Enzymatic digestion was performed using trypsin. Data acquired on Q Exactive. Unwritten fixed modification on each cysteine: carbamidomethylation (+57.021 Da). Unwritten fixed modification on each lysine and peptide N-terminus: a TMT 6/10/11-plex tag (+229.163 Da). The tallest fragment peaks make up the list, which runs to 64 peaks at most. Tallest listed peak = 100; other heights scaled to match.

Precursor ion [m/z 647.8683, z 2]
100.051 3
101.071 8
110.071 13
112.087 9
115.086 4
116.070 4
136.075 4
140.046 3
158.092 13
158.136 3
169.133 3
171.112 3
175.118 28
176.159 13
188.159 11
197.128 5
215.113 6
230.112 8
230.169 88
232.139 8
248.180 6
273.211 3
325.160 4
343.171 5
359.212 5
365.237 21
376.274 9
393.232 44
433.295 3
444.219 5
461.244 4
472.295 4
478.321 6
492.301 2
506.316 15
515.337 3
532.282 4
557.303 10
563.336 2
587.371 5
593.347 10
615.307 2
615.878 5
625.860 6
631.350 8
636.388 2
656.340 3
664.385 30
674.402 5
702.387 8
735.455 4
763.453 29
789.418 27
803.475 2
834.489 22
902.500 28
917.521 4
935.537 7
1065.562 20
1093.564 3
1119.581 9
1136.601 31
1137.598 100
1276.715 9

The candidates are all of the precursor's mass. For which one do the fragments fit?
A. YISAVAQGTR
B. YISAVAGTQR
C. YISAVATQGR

Best fit: C
Looking at matched b and y ions, we get 13 for A, 13 for B and 15 for C.

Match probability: 99%
Annotated peaks: 230.169 tag ion; 393.232 b1; 664.385 b4; 763.453 b5; 175.118 y1; 902.500 y9; 789.418 y8; 834.489 b6; 365.237 a1; 506.316 b2; 158.092 y1-NH3; 593.347 b3; 112.087 Imm-R-NH3; 232.139 y2; 702.387 y7; 230.112 internal-TQ; 631.350 y6; 101.071 Imm-Q; 935.537 b7; 478.321 a2; 215.113 y2-NH3; 343.171 y3-NH3; 444.219 y4-NH3; 735.455 a5; 917.521 b7-H2O; 532.282 y5; 136.075 Imm-Y; 461.244 y4; 171.112 internal-AV; 636.388 a4